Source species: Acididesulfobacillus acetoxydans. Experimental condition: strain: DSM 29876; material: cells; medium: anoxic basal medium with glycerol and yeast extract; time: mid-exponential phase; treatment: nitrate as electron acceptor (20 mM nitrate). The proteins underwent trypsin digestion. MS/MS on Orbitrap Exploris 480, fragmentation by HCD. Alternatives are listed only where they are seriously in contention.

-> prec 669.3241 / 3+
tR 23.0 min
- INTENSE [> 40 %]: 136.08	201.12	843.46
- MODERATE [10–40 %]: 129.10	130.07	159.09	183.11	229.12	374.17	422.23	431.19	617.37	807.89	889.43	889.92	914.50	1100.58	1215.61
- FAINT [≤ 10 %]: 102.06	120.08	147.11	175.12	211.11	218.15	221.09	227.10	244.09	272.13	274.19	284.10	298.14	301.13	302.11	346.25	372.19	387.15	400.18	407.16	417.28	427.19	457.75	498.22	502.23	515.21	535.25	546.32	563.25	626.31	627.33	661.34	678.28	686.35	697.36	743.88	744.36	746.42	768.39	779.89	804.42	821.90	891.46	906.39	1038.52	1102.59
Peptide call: EVYGADGVDWAPEAEAKAK
Confidence: almost certain
Also possible: none
PTMs: none; Elemental formula: C89H132N22O31; Calculated monoisotopic mass: 2004.9429 Da; Error: +3.8 ppm; Explained intensity: 78%; Bond coverage: 15 of 18; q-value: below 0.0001; From protein: Formate--tetrahydrofolate ligase (fhs, A0A8S0VVP6); Protein positions: 482-500
Matched peaks:
147.11  y1
218.15  y2
346.25  y3
417.28  y4
546.32  y5
617.37  y6
746.42  y7
843.46  y8
422.23  y8^2
914.50  y9
457.75  y9^2
1100.58  y10
1215.61  y11
686.35  y13^2
807.89  y16^2
889.43  y17^2
626.31  y18^3
229.12  b2
906.39  b9
129.10  y1-H2O
211.11  b2-H2O
374.17  b3-H2O
431.19  b4-H2O
502.23  b5-H2O
102.06  a1
201.12  a2
221.09  internal YG
227.10  internal PE
244.09  internal GAD
272.13  internal DGV
298.14  internal APE
302.11  internal DW
387.15  internal DGVD
407.16  internal YGAD
427.19  internal PEAE
498.22  internal PEAEA
136.08  imm Y
159.09  imm W
889.92  y17^2 iso1